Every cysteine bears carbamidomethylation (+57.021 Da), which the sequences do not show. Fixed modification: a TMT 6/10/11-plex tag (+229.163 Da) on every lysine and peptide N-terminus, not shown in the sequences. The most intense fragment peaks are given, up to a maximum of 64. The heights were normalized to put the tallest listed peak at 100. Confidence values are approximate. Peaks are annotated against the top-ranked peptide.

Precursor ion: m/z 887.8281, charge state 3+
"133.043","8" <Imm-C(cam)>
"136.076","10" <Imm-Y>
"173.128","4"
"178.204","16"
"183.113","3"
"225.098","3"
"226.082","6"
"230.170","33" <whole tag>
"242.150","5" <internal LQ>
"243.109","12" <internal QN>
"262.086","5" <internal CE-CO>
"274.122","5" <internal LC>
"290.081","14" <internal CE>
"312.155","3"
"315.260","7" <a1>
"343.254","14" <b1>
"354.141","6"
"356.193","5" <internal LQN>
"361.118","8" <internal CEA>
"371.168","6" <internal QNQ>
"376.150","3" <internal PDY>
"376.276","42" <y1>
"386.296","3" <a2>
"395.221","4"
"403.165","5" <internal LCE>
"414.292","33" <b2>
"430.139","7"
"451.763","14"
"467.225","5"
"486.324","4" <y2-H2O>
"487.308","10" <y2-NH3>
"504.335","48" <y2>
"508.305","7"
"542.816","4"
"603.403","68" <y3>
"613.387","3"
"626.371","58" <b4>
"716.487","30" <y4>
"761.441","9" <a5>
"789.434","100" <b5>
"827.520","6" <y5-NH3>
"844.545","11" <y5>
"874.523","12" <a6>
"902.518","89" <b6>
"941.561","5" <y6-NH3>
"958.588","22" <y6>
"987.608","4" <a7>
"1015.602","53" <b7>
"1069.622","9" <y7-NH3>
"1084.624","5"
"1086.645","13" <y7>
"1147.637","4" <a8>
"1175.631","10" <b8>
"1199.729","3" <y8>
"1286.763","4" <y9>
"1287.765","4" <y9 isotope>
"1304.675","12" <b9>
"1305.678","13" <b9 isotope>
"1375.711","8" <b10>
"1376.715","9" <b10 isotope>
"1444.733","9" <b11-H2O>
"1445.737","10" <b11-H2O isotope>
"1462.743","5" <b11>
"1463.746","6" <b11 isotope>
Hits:
* IAPDYILCEASLQNQIVQK: 0.99
Modifications: only the fixed ones
Intensity explained: 91%
Cleavages seen: 17 of 18
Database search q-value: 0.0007
Measured neutral mass: 2660.462 Da
Cleavage: one end was not made by the enzyme

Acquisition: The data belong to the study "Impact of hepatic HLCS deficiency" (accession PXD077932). Species sampled: Mus musculus. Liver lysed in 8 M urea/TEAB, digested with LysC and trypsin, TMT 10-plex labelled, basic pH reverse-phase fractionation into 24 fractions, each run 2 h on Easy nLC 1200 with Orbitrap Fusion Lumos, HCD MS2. Sample details: run type: fraction series; material: liver; genotype: Hlcs floxed; time: 24 h fasted; tmt mix: eGFP-injected control and iCre-injected Hlcs liver knockout; fraction: 8. Proteolytic enzyme: trypsin. The mass spectrometer used was Orbitrap Fusion Lumos, with HCD as the fragmentation method.